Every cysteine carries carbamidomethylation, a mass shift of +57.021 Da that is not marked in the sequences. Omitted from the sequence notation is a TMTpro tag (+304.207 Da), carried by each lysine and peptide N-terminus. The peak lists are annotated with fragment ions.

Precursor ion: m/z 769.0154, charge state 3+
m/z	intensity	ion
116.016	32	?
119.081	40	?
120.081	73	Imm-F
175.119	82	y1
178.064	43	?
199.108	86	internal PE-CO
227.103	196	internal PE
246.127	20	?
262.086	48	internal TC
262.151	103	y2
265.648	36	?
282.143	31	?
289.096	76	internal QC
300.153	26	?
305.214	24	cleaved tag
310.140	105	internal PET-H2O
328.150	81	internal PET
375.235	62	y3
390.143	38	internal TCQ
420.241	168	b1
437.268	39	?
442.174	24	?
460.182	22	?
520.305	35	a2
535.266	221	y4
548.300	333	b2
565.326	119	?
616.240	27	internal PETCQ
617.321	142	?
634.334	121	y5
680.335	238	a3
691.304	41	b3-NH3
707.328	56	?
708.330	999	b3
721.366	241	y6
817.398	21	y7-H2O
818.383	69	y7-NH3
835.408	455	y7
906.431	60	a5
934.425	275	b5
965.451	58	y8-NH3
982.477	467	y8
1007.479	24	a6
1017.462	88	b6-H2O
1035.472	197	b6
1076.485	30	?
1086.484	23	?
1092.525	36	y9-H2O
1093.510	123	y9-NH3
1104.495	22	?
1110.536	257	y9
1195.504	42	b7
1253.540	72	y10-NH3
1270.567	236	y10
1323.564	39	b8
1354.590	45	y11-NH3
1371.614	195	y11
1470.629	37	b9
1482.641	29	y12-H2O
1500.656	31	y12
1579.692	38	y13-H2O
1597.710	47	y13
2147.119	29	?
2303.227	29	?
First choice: DQCPETCQFNSVCLSR (prob. 0.99)
Modifications: only the fixed ones
Chemical formula: C87[13C]7H150N26[15N]2O33S3
Theoretical neutral mass: 2304.0258 Da
Intensity explained: 89%
Cleavages seen: 15 of 15
From protein: Agrin (Agrn, P25304)

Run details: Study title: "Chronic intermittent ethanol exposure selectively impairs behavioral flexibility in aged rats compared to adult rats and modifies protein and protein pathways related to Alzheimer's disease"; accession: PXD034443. The specimen is from Rattus norvegicus. Conditions of this sample: material: hippocampus; time: aged (70 weeks old at start); tmt mix: ethanol gavage and water gavage rats; fraction: 14. The digest was prepared with trypsin. The measurements were made on Q Exactive HF.